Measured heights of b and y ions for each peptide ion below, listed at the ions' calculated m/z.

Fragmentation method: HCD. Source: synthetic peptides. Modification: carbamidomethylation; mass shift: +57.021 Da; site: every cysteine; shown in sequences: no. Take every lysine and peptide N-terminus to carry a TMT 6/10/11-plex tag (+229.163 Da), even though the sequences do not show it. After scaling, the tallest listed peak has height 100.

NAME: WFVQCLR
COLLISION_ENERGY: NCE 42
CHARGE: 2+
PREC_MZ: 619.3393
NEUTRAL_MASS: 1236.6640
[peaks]
• 175.119  81 [y1]
• 288.203  16 [y2]
• 416.250  51 [b1]
• 448.234  11 [y3]
• 563.318  100 [b2]
• 576.292  13 [y4]
• 662.386  59 [b3]
• 675.361  17 [y5]
• 790.445  29 [b4]
• 822.429  34 [y6]
• 950.476  6 [b5]
//

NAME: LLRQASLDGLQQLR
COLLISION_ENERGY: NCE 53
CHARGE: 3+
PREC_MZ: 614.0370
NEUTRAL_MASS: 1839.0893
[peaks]
• 175.119  84 [y1]
• 288.203  14 [y2]
• 306.723  20 [b3++]
• 343.254  100 [b1]
• 370.753  5 [b4++]
• 406.271  3 [b5++]
• 416.262  8 [y3]
• 449.787  13 [b6++]
• 456.338  42 [b2]
• 506.329  5 [b7++]
• 544.320  7 [y4]
• 563.843  42 [b8++]
• 592.353  18 [b9++]
• 612.439  19 [b3]
• 657.404  3 [y5]
• 714.426  33 [y6]
• 829.453  4 [y7]
• 898.567  4 [b6]
• 942.537  2 [y8]
• 1029.569  4 [y9]
• 1100.606  1 [y10]
• 1126.678  6 [b8]
• 1183.700  3 [b9]
//

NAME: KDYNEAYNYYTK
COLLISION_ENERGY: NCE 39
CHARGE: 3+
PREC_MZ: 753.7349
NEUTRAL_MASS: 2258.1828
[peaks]
• 294.218  3 [b1++]
• 351.731  59 [b2++]
• 376.276  39 [y1]
• 433.263  7 [b3++]
• 477.323  53 [y2]
• 490.284  29 [b4++]
• 554.806  100 [b5++]
• 587.428  5 [b1]
• 590.324  74 [b6++]
• 640.387  42 [y3]
• 671.856  26 [b7++]
• 702.455  11 [b2]
• 728.877  42 [b8++]
• 803.450  21 [y4]
• 810.409  6 [b9++]
• 865.518  2 [b3]
• 917.493  17 [y5]
• 979.561  5 [b4]
• 1080.556  9 [y6]
• 1108.604  6 [b5]
• 1179.641  6 [b6]
• 1342.704  2 [b7]
• 1456.747  2 [b8]
//

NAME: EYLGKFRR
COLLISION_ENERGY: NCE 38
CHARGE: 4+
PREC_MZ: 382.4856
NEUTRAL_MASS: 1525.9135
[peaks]
• 175.119  57 [y1]
• 239.648  4 [y3++]
• 298.194  3 [y5+++]
• 331.220  24 [y2]
• 335.889  5 [y6+++]
• 359.213  100 [b1]
• 390.243  12 [y7+++]
• 446.788  11 [y5++]
• 478.288  3 [y3]
• 503.330  7 [y6++]
• 522.276  67 [b2]
• 525.323  8 [b5++]
• 584.861  10 [y7++]
• 598.858  3 [b6++]
• 635.360  6 [b3]
• 692.382  3 [b4]
//

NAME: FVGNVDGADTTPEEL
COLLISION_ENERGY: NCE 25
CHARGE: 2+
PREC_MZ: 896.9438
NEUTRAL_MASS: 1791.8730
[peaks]
• 132.102  2 [y1]
• 261.145  5 [y2]
• 476.307  5 [b2]
• 487.240  100 [y4]
• 588.288  8 [y5]
• 647.371  5 [b4]
• 746.440  9 [b5]
• 861.467  14 [b6]
• 989.525  12 [b8]
• 1104.552  13 [b9]
• 1205.600  13 [b10]
• 1306.648  65 [b11]
//

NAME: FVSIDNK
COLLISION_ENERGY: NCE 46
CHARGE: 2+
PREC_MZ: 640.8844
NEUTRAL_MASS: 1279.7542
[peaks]
• 376.276  22 [y1]
• 377.239  100 [b1]
• 476.307  40 [b2]
• 490.319  49 [y2]
• 563.339  41 [b3]
• 605.346  16 [y3]
• 676.423  5 [b4]
• 718.430  5 [y4]
• 791.450  18 [b5]
• 805.462  11 [y5]
• 904.530  3 [y6]
• 905.493  4 [b6]
//

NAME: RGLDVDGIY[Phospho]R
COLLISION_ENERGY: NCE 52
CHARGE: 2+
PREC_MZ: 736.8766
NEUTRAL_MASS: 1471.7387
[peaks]
• 175.119  100 [y1]
• 385.740  4 [b5++]
• 386.271  18 [b1]
• 418.149  9 [y2]
• 443.253  19 [b6++]
• 471.764  4 [b7++]
• 556.377  12 [b3]
• 588.254  53 [y4]
• 671.404  25 [b4]
• 770.472  3 [b5]
• 802.349  5 [y6]
• 885.499  16 [b6]
• 942.521  6 [b7]
//

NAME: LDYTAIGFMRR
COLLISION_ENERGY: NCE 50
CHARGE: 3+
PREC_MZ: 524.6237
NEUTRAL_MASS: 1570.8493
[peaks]
• 175.119  46 [y1]
• 305.168  2 [y4++]
• 333.679  3 [y5++]
• 343.254  16 [b1]
• 390.221  2 [y6++]
• 425.739  1 [y7++]
• 458.281  100 [b2]
• 462.261  1 [y3]
• 557.795  2 [y9++]
• 621.345  24 [b3]
• 666.350  4 [y5]
• 722.392  14 [b4]
• 793.429  4 [b5]
//

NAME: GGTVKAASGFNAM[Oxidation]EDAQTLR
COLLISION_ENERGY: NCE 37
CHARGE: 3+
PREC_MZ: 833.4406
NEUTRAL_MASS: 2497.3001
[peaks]
• 175.119  36 [y1]
• 287.192  7 [b1]
• 288.203  8 [y2]
• 344.213  5 [b2]
• 389.251  7 [y3]
• 445.261  13 [b3]
• 451.297  28 [b5++]
• 486.816  31 [b6++]
• 517.309  5 [y4]
• 522.334  38 [b7++]
• 544.329  14 [b4]
• 565.850  27 [b8++]
• 588.346  100 [y5]
• 594.361  30 [b9++]
• 667.895  33 [b10++]
• 703.373  14 [y6]
• 724.917  53 [b11++]
• 760.435  36 [b12++]
• 832.416  11 [y7]
• 833.953  16 [b13++]
• 898.474  2 [b14++]
• 901.587  3 [b5]
• 955.988  8 [b15++]
• 972.624  2 [b6]
• 979.451  2 [y8]
• 991.506  2 [b16++]
• 1187.715  2 [b9]
//

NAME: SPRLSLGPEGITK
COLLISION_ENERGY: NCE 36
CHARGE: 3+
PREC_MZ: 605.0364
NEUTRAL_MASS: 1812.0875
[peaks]
• 285.682  20 [b3++]
• 317.202  24 [b1]
• 342.224  4 [b4++]
• 376.276  47 [y1]
• 385.740  8 [b5++]
• 437.266  22 [y6++]
• 442.282  8 [b6++]
• 465.777  6 [y7++]
• 470.793  18 [b7++]
• 477.323  100 [y2]
• 519.319  10 [b8++]
• 570.356  16 [b3]
• 583.840  65 [b9++]
• 590.407  18 [y3]
• 612.351  45 [b10++]
• 647.429  98 [y4]
• 668.893  24 [b11++]
• 719.417  29 [b12++]
• 748.954  31 [y12++]
• 770.472  4 [b5]
• 776.472  24 [y5]
• 873.524  29 [y6]
• 883.556  6 [b6]
• 930.546  35 [y7]
• 940.578  14 [b7]
• 1043.630  6 [y8]
• 1130.662  6 [y9]
• 1166.673  8 [b9]
• 1223.695  12 [b10]
• 1243.746  4 [y10]
• 1336.779  6 [b11]
• 1437.826  4 [b12]
//

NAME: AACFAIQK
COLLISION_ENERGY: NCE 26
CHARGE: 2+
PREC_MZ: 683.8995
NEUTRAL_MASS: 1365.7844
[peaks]
• 301.207  38 [b1]
• 372.244  37 [b2]
• 376.276  100 [y1]
• 504.334  59 [y2]
• 532.275  42 [b3]
• 688.456  22 [y4]
• 750.381  30 [b5]
• 835.524  27 [y5]
• 863.465  45 [b6]
• 991.523  42 [b7]
• 995.555  41 [y6]
• 1066.592  42 [y7]
//

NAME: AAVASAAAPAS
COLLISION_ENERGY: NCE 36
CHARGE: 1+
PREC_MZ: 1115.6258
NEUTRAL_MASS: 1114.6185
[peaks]
• 274.140  12 [y3]
• 301.207  33 [b1]
• 372.244  74 [b2]
• 471.313  82 [b3]
• 542.350  68 [b4]
• 629.382  73 [b5]
• 700.419  84 [b6]
• 771.456  100 [b7]
• 842.493  29 [b8]
//

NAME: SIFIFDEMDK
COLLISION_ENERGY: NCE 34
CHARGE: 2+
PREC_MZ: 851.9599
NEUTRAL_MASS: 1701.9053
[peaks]
• 317.202  46 [b1]
• 376.276  100 [y1]
• 430.286  49 [b2]
• 491.303  15 [y2]
• 577.355  61 [b3]
• 622.343  16 [y3]
• 690.439  42 [b4]
• 751.386  36 [y4]
• 837.507  14 [b5]
• 866.413  18 [y5]
• 952.534  28 [b6]
• 1013.481  29 [y6]
• 1081.577  7 [b7]
• 1126.565  12 [y7]
• 1212.617  3 [b8]
• 1273.634  12 [y8]
• 1327.644  12 [b9]
• 1386.718  3 [y9]
//

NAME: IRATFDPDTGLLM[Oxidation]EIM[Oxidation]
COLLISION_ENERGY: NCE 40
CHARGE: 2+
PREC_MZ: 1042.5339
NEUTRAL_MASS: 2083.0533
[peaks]
• 166.053  47 [y1]
• 279.137  20 [y2]
• 343.254  10 [b1]
• 499.355  9 [b2]
• 573.311  25 [b8++]
• 623.835  7 [b9++]
• 652.346  44 [b10++]
• 671.440  2 [b4]
• 708.888  24 [b11++]
• 765.430  7 [b12++]
• 818.509  6 [b5]
• 933.536  100 [b6]
• 1145.615  10 [b8]
• 1303.684  6 [b10]
• 1416.768  4 [b11]
//